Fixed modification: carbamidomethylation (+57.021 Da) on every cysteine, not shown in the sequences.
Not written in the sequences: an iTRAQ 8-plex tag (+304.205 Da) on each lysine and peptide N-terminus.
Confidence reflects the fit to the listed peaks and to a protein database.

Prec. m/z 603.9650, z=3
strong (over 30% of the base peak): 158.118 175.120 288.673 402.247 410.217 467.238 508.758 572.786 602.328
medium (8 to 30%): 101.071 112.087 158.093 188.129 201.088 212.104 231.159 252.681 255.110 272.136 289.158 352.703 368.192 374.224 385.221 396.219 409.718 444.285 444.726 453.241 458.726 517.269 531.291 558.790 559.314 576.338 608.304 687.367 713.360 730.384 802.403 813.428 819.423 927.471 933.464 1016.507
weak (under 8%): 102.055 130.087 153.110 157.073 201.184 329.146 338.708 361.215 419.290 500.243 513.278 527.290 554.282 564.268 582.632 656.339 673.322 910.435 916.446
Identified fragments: 101.071 Imm-Q | 102.055 Imm-E | 112.087 Imm-R-NH3 | 158.093 y1-NH3 | 175.120 y1 | 201.088 internal AE | 231.159 b1 2+ | 272.136 y2-NH3 | 288.673 b2 2+ | 289.158 y2 | 329.146 internal QAE | 352.703 b3 2+ | 385.221 y3-NH3 | 402.247 y3 | 410.217 b4 2+ | 458.726 b5-NH3 2+ | 467.238 b5 2+ | 513.278 y4-H2O | 531.291 y4 | 559.314 b2-NH3 | 576.338 b2 | 582.632 prec-CH4SO 3+ | 602.328 y5 | 687.367 b3-NH3 | 713.360 y6-NH3 | 730.384 y6 | 802.403 b4-NH3 | 813.428 y7-CH4SO | 819.423 b4 | 916.446 b5-NH3 | 927.471 y8-CH4SO | 933.464 b5 | 1016.507 b6-CH4SO
Matches:
1) RDQDNM[Oxidation]QAELNR, probability 99%
Elemental formula: C64[13C]7H120N25[15N]O27S | Precursor error: -0.6 ppm | Bonds covered: 11 of 11 | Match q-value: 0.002 | Protein match: Kinesin-1 heavy chain (Kif5b, Q2PQA9) | Measured neutral mass: 1808.873 Da | Order taken from the database: none

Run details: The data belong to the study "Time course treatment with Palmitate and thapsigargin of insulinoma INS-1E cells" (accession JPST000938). Material from Rattus rattus was analysed. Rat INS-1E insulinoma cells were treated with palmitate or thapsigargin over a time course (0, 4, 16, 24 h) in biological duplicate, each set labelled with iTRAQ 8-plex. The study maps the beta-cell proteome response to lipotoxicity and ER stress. Sample conditions: material: INS-1E insulinoma cells; strain: INS-1E. Proteolysis was carried out with trypsin. Acquisition: HCD on LTQ Orbitrap Velos.